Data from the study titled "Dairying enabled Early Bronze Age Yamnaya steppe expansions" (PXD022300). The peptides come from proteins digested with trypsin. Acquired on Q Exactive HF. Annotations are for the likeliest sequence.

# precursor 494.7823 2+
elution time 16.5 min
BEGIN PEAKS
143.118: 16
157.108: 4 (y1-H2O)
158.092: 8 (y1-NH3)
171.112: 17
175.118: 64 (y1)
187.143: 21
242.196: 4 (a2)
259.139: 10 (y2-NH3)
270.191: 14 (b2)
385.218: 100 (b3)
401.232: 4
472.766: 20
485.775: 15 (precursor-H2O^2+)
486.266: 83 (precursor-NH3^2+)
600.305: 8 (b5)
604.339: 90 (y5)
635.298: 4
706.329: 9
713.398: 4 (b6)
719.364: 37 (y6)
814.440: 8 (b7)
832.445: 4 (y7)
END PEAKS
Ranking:
1. RIN(deam)NTLTR (prob. 99%)
Chemical formula: C40H73N15O14
Mass error: +3.9 ppm
Backbone bonds with an ion: 6 of 7
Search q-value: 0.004
Neutral mass: 987.550 Da